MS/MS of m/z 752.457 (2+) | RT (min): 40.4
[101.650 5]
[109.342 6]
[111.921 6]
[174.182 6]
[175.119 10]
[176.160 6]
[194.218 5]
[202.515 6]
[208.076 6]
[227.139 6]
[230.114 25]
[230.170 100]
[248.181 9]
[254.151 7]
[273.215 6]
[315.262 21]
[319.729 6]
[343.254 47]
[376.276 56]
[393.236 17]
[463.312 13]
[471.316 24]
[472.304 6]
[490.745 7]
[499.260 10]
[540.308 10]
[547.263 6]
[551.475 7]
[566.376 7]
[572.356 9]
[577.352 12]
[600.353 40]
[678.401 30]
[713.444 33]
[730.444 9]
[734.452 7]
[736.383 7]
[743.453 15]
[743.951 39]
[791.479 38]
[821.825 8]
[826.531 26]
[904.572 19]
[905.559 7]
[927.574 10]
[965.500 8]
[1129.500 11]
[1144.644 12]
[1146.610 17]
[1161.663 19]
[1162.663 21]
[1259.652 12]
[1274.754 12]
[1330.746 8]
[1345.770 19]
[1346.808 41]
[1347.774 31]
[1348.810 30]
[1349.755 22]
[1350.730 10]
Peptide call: (tmt)-LQEILTNSK(tmt)
Conf.: firm
Close rivals: none in contention
Formula: C61[13C]8H120N14[15N]2O20
Theoretical neutral mass: 1502.9074 Da
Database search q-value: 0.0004
Neutral mass: 1502.899 Da
Fragment assignments:
376.276: y1 +K(tmt)
463.312: y2 +S
577.352: y3 +N
678.401: y4 +T
791.479: y5 +L
904.572: y6 +I
1161.663: y8 +QE
343.254: b1 +(tmt)-L
471.316: b2 +Q
600.353: b3 +E
713.444: b4 +I
826.531: b5 +L
927.574: b6 +T
1144.644: y8-17
315.262: a1
572.356: a3
743.453: p-18(2+)
743.951: p-17(2+)
230.170: whole tag
1162.663: y8 isotope

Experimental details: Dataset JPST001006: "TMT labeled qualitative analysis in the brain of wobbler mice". Taxonomy: Mus musculus. Brain proteins digested, TMT-labelled, pooled, high-pH reversed-phase fractionated; LC-MS/MS on Q Exactive. The sample: material: brain; tmt mix: wobbler and wild type; fraction: 5. Cleaved with trypsin. The mass spectrometer used for acquisition was Q Exactive.